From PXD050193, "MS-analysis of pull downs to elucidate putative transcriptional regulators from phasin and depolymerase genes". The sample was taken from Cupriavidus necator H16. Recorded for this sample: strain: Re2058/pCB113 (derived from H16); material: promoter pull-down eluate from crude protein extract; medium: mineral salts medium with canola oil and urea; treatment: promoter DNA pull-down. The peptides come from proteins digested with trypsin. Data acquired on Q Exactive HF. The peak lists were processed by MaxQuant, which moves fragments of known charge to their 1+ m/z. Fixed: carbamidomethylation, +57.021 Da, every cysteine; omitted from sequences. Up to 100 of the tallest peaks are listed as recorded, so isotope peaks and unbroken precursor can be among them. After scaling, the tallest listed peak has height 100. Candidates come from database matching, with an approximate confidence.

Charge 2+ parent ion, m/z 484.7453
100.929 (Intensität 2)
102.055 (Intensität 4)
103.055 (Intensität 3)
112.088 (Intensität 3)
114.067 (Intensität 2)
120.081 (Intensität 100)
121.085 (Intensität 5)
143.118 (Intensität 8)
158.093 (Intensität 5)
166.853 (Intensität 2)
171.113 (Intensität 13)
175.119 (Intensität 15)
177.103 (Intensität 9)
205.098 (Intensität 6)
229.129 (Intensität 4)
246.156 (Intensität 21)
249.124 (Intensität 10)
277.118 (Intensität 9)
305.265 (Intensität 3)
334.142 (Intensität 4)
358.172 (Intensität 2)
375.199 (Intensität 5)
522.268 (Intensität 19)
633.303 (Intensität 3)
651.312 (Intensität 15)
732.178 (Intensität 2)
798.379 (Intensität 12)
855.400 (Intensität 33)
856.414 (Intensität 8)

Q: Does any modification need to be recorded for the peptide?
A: Modifications to report: none.

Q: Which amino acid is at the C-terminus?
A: R, that is, arginine.

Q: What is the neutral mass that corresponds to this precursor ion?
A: 967.476 Da = 2 × (m/z − 1.00728).

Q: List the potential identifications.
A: IGFEFEAR (confidence 0.99)

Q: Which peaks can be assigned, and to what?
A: 102.055 [immonium E]; 112.088 [immonium R-NH3]; 120.081 [immonium F]; 121.085 [immonium F isotope]; 143.118 [a2]; 158.093 [y1-NH3]; 171.113 [b2]; 175.119 [y1]; 177.103 [internal GF-CO]; 205.098 [internal GF]; 229.129 [y2-NH3]; 246.156 [y2]; 249.124 [internal FE-CO]; 277.118 [internal FE]; 334.142 [internal GFE]; 358.172 [y3-NH3]; 375.199 [y3]; 522.268 [y4]; 633.303 [y5-H2O]; 651.312 [y5]; 798.379 [y6]; 855.400 [y7]

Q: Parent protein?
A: DNA topoisomerase (topB, Q0K5G1), residues 813 to 820.